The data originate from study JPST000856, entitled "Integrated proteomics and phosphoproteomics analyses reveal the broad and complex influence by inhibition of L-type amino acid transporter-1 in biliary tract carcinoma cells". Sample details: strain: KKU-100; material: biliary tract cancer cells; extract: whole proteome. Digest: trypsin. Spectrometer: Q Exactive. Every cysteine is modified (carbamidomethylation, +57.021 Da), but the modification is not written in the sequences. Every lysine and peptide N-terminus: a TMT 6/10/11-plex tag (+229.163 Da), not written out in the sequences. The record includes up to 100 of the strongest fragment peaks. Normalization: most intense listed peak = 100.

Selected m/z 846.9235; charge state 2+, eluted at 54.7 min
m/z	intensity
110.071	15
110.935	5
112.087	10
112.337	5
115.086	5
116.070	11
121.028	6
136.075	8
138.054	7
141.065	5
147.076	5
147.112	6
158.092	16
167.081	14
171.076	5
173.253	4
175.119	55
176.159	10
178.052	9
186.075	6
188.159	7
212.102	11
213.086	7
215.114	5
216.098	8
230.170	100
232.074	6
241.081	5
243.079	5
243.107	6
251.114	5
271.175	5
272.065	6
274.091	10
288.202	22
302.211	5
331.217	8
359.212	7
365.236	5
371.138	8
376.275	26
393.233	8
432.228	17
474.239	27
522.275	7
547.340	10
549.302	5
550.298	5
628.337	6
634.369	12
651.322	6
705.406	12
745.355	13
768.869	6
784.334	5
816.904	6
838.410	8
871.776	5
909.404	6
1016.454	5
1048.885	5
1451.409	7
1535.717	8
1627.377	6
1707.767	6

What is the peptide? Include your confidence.
1) YEEEERPNEIR - 0.99

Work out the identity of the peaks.
112.087 = Imm-R-NH3, 136.075 = Imm-Y, 158.092 = y1-NH3, 175.119 = y1, 230.170 = cleaved tag, 271.175 = y2-NH3, 288.202 = y2, 365.236 = a1, 393.233 = b1, 522.275 = b2, 628.337 = y5, 651.322 = b3, 838.410 = prec-NH3^2, 909.404 = b5

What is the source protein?
CXADR-like membrane protein (CLMP, Q9H6B4), residues 264 to 274.

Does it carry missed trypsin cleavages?
None present.